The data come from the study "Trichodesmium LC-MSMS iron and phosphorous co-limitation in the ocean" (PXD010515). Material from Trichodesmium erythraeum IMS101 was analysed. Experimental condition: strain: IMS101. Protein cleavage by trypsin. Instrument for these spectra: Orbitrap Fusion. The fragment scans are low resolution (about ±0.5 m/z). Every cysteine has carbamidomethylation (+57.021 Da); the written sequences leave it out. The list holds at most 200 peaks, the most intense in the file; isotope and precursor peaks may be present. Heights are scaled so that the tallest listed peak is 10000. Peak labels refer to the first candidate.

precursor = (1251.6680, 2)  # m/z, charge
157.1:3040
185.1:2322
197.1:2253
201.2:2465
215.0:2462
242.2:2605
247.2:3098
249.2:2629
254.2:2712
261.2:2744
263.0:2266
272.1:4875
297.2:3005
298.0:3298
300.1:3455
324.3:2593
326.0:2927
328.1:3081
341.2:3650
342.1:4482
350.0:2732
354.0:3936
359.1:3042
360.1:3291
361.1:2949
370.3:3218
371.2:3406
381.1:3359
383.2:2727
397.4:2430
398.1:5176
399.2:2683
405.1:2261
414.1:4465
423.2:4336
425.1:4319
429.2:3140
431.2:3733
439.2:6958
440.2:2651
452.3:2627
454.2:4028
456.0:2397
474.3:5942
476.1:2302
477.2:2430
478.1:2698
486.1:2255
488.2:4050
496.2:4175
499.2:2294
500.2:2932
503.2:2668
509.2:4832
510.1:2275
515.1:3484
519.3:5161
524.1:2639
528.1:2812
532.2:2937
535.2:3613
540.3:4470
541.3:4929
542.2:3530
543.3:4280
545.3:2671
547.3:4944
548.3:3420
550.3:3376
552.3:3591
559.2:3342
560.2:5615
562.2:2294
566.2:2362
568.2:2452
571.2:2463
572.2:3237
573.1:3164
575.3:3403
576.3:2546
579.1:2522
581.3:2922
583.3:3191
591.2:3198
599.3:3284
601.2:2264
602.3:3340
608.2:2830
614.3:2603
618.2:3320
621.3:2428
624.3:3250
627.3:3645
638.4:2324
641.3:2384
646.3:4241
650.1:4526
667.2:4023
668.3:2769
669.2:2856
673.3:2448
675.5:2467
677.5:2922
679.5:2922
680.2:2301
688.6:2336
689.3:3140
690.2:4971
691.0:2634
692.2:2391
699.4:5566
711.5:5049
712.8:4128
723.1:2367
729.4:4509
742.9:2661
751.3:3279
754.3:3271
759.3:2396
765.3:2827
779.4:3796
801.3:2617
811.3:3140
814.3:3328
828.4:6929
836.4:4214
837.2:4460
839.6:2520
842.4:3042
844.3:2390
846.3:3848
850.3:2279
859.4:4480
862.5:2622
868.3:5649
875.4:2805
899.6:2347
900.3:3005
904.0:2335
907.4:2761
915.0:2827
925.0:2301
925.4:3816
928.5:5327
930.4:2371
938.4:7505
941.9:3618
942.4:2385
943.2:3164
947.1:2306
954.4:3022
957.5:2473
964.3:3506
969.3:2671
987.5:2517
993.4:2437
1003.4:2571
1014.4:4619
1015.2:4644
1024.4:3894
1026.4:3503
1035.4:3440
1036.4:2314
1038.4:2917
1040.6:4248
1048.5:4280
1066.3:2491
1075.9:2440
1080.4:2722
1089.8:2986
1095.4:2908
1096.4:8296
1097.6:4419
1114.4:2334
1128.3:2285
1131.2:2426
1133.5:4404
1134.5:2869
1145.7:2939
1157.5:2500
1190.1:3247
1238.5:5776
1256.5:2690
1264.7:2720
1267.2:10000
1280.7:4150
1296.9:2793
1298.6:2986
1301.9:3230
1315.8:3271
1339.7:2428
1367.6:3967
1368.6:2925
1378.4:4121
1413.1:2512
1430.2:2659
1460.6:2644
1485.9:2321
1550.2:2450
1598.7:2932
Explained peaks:
- y7, 828.4
- b4, 519.3
- y9, 1014.4
- b10, 1133.5
- b7, 836.4
- y5 or b5, 618.2
- y17²⁺ or b17²⁺, 943.2
- b6, 689.3
- b10 isotope, 1134.5
- y4, 503.2
- y5-NH3 or b5-NH3, 601.2
Best hit: FYHAVAFTPVELISVPIDQVEK
Certainty: 90%
Calculated mass: 2501.3206 Da | Error: +0.3 ppm | Matched intensity: 6% | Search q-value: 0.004 | Precursor neutral mass: 2501.321 Da